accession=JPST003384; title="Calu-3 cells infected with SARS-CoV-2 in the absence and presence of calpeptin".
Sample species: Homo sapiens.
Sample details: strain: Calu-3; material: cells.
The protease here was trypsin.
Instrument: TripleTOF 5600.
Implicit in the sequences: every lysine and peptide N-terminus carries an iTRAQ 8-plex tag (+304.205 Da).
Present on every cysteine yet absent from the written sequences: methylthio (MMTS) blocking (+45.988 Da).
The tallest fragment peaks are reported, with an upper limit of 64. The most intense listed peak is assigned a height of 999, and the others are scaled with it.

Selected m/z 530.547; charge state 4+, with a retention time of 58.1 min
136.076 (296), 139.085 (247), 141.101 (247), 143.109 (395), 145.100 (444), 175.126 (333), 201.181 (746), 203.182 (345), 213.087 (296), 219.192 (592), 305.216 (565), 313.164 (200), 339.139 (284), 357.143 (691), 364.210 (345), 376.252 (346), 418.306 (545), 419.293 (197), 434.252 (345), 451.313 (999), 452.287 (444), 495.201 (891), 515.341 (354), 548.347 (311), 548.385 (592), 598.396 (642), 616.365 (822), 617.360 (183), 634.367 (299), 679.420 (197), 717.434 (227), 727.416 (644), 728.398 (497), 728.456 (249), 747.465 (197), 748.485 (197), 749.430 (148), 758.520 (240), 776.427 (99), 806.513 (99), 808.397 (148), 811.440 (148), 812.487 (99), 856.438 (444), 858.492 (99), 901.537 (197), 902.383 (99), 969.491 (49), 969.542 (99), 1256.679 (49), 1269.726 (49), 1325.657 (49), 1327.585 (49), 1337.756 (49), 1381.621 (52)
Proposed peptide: FFQELPGSDPVFK
Assignment confidence: 0.99
Not ruled out: none in contention
Mods: only the fixed ones
Molecular formula: C87[13C]14H151N21[15N]2O26
Matched intensity: 22%
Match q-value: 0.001
Peak identities:
- 305.216: whole tag
- 451.313: y1
- 452.287: b1
- 598.396: y2
- 727.416: b3
- 856.438: b4
- 969.542: b5
- 1325.657: b9